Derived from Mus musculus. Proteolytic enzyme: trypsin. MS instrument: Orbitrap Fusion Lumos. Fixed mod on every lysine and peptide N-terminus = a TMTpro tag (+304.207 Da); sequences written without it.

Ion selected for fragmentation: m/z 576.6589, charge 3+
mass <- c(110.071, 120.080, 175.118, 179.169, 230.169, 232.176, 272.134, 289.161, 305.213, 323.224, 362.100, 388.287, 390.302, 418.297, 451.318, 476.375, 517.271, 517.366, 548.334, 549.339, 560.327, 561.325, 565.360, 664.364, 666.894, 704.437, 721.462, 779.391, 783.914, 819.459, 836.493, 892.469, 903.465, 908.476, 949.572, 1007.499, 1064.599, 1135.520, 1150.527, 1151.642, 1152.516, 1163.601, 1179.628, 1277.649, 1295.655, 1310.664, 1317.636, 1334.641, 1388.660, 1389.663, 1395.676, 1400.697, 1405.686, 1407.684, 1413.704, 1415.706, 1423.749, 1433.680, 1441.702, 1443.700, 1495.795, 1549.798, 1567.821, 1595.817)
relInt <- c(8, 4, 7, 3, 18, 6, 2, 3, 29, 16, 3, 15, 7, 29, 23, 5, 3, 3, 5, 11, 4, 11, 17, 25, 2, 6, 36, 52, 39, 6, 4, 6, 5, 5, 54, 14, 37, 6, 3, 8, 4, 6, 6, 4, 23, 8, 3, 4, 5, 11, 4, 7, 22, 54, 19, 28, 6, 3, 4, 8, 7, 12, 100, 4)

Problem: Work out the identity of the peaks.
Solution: y_1+ +K 451.32, y_2+ +N 565.36, y_3+ +R 721.46, y_4+ +D 836.49, y_5+ +L 949.57, y_6+ +D 1064.60, y_7+ +D 1179.63, y_8+ +M 1310.66, b_1+ +L 418.30, b_2+ +M 549.34, b_3+ +D 664.36, b_4+ +D 779.39, b_5+ +L 892.47, b_6+ +D 1007.50, b_7+ +R 1163.60, b_8+ +N 1277.65, y_2-NH3+ 548.33, y_3-NH3+ 704.44, y_4-NH3+ 819.46, a_1+ 390.30, int DR 272.13, int MDD 362.10, whole tag 305.21

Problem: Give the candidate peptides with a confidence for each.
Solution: LMDDLDRNK
Est. probability: 99%

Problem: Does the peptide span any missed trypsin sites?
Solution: No cut occurred after R7, so the count is 1.

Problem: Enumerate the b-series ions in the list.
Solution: b1, b2, b3, b4, b5, b6, b7 and b8.

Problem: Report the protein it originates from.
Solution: Protein S100-A6 (S100a6, P14069), residues 56 to 64.